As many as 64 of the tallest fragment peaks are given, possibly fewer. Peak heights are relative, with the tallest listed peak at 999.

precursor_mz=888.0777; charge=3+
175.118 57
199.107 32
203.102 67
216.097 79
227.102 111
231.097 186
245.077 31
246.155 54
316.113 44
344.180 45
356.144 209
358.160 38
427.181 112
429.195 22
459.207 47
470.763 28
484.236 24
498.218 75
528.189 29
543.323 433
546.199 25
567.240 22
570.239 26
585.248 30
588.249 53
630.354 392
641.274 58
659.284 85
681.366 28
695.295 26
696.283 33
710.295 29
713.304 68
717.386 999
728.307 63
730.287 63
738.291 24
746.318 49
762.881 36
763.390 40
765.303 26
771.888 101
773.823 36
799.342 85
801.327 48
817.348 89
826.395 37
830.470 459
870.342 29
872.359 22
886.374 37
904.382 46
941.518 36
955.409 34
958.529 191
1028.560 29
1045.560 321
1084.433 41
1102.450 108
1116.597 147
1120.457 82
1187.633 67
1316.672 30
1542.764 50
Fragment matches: 175.118 [y1 +R] | 246.155 [y2 +A] | 543.323 [y5 +PSL] | 630.354 [y6 +S] | 717.386 [y7 +S] | 830.470 [y8 +L] | 958.529 [y9 +Q] | 1045.560 [y10 +S] | 1116.597 [y11 +A] | 1187.633 [y12 +A] | 1316.672 [y13 +E] | 1542.764 [y15 +PE] | 771.888 [y15^2] | 231.097 [b2 +TE] | 344.180 [b3 +I] | 459.207 [b4 +D] | 588.249 [b5 +E] | 659.284 [b6 +A] | 746.318 [b7 +S] | 817.348 [b8 +A] | 904.382 [b9 +S] | 1120.457 [b11 +SE] | 470.763 [y9-18^2] | 762.881 [y15-18^2] | 570.239 [b5-18] | 641.274 [b6-18] | 728.307 [b7-18] | 799.342 [b8-18] | 886.374 [b9-18] | 1102.450 [b11-18] | 203.102 [a2] | 199.107 [internal-EP-28] | 216.097 [internal-SQ] | 227.102 [internal-EP] | 245.077 [internal-DE] | 316.113 [internal-DEA] | 356.144 [internal-EPE] | 358.160 [internal-EID] | 427.181 [internal-PEEA] | 429.195 [internal-IDEA] | 498.218 [internal-PEEAA] | 585.248 [internal-PEEAAS] | 763.390 [y15-18^2 iso1]
What it could be:
  TEIDEASASSEPEEAASQLSSPSLAR: very strong
PTMs: none | Calculated mass: 2661.2253 Da | Precursor error: -5.3 ppm | Bond coverage: 20 of 25 | Source protein: Homeobox protein Hox-B5 (HOXB5, P09067) | Protein positions: 131-156 | Protein's organism: Homo sapiens | Precursor neutral mass: 2661.211 Da | Order not fixed by the main ion series: T1-E2, S10-E11, P12-E13, P22-L24

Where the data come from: The biological material was derived from Homo sapiens. Precursors were fragmented using HCD.